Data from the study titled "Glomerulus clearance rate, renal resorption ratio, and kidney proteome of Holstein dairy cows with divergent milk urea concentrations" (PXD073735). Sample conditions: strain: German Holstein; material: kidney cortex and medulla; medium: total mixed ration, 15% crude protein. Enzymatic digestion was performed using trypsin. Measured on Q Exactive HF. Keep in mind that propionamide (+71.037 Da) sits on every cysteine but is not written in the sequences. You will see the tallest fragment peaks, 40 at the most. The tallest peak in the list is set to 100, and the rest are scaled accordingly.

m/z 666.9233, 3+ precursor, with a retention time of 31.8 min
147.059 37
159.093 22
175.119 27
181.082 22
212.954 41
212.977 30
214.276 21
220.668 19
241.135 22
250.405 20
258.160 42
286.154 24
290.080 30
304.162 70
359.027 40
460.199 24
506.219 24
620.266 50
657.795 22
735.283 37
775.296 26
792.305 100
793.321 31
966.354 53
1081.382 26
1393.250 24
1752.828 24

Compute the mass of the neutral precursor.
The calculation (m/z − 1.00728) × 3 returns 1997.748 Da.

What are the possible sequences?
WVCDQTNDCGDNSDER (confident, 99%)

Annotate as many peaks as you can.
y1 +R	175.119
y2 +E	304.162
y4 +SD	506.219
y5 +N	620.266
y6 +D	735.283
y7 +G	792.305
y8 +C	966.354
y9 +D	1081.382
b2 +WV	286.154
b3 +C	460.199
a2	258.160
int. CD	290.080
imm. W	159.093

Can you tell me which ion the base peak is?
The peak at m/z 792.305 comes from y7, that is, the last 7 residues (GDNSDER), charge 1+.

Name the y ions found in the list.
y1, y2, y4, y5, y6, y7, y8 and y9.